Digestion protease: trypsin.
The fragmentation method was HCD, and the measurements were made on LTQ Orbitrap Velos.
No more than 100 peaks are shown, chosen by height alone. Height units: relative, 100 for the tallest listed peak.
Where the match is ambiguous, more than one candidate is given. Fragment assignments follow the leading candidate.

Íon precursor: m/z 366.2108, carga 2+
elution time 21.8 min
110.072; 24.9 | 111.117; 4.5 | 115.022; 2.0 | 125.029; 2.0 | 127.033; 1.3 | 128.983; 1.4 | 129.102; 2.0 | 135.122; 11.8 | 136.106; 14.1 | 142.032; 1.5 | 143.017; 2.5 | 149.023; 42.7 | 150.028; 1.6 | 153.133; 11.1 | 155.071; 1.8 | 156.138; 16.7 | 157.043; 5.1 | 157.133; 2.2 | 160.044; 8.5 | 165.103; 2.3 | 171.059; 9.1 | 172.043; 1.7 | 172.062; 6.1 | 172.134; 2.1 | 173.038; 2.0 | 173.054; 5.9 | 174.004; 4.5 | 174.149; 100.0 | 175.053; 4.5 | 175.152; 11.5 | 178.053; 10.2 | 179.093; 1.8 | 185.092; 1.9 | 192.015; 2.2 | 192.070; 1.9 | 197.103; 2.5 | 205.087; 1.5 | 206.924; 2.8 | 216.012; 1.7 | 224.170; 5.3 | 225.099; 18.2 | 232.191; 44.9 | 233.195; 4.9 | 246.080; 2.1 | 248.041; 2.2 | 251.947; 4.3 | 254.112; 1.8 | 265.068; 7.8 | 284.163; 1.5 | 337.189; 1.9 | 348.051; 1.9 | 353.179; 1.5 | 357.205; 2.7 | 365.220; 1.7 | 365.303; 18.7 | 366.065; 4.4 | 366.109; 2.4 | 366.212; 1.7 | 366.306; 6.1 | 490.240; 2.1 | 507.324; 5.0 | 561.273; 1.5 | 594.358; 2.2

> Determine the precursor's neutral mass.
M = (m/z − 1.00728) × 2 = 730.407 Da.

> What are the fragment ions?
{"153.133": "y1", "224.170": "y2", "507.324": "y5", "594.358": "y6", "225.099": "b2", "135.122": "y1-H2O", "136.106": "y1-NH3", "490.240": "b5-H2O", "561.273": "b6-H2O", "197.103": "a2", "357.205": "p-H2O++", "366.212": "p++", "284.163": "int(PSV)", "110.072": "immonium H"}

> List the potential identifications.
HSPSVAK(+6) [98%]

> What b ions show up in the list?
b2.

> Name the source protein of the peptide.
Probable helicase senataxin (Setx, A2AKX3), residues 1927 to 1933.